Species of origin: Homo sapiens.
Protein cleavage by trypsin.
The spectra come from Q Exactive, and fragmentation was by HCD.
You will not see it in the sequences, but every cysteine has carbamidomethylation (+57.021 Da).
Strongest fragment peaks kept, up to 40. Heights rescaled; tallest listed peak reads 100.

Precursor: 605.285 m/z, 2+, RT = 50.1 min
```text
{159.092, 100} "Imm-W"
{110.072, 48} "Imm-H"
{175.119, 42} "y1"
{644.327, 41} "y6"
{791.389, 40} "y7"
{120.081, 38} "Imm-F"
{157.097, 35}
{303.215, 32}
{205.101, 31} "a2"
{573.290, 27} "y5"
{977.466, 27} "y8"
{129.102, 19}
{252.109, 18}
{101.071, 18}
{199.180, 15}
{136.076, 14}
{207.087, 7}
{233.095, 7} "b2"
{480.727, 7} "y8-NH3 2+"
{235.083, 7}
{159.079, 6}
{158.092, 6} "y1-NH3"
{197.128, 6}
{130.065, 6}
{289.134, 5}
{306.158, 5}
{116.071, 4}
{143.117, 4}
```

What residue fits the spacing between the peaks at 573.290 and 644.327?
The observed gap, 71.037, agrees with the residue mass of alanine (A), 71.037.

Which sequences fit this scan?
TMWFAGGFHR
Certainty: almost certain, 99%
Other possibilities: none found

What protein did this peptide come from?
Lysophosphatidylcholine acyltransferase 1 (LPCAT1, Q8NF37), residues 105 to 114.

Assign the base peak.
m/z 159.092 is assigned as Imm-W, that is, the immonium ion of tryptophan.

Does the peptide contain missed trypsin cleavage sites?
Count: 0.